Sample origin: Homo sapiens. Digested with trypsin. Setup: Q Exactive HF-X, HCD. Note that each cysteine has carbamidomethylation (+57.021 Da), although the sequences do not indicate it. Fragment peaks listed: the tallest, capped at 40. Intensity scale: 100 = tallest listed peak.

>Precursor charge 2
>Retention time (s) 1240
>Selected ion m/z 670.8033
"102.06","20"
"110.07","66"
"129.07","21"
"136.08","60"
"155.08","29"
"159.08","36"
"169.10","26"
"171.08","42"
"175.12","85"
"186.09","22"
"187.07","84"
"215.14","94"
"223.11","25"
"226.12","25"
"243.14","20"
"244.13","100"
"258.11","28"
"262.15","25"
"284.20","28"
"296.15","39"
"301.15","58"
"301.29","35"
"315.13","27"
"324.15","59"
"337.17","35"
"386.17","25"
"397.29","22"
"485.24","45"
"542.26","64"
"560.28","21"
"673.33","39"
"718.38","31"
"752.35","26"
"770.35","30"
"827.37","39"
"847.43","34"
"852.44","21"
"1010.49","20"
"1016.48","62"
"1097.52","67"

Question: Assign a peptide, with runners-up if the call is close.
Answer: GEAGAQGPMGPSGPAG, probability 99%

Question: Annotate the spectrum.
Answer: {"244.13": "y3", "187.07": "b2", "542.26": "y7", "301.15": "y4", "485.24": "y6", "827.37": "y10", "159.08": "a2", "770.35": "y9", "258.11": "b3", "315.13": "b4", "752.35": "y9-H2O", "386.17": "b5", "226.12": "y3-H2O", "129.07": "y2-H2O", "102.06": "immonium E"}

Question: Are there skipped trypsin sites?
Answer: Missed cleavages: none.

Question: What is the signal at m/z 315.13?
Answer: Identity of m/z 315.13: b4 - the first 4 residues (GEAG), charge 1+.

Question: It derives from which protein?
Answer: Collagen alpha-1(II) chain (COL2A1, P02458), residues 1089 to 1104.